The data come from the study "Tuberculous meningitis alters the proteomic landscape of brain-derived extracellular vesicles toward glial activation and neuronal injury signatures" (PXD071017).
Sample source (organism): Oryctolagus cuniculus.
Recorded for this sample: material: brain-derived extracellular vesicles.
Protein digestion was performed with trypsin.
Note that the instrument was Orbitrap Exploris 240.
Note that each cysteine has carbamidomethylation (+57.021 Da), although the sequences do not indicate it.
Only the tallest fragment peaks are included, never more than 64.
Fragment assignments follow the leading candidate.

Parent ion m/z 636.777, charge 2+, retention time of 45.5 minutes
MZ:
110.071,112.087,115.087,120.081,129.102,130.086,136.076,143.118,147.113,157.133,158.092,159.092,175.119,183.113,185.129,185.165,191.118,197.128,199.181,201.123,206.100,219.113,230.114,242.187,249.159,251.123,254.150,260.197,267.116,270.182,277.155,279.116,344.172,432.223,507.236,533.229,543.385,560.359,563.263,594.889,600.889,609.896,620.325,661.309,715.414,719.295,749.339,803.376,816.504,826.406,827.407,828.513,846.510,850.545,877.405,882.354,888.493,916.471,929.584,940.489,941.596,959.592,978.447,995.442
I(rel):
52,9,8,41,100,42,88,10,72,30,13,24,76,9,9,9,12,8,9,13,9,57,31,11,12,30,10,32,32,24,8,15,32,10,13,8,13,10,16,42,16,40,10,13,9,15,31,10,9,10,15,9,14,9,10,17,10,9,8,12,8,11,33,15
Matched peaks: 175.119 [y1] | 432.223 [y3] | 563.263 [y4] | 749.339 [y5] | 877.405 [y6] | 978.447 [y7] | 158.092 [y1-NH3] | 267.116 [a2] | 112.087 [R-NH3 immonium] | 136.076 [Y immonium] | 159.092 [W immonium]
ID: YMTQWMQER, 0.99
PTMs: none; Calculated mass: 1271.5427 Da; Matched intensity: 25%; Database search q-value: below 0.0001; Precursor neutral mass: 1271.539 Da; Stretches of unproven order: Y1-M2, Q7-E8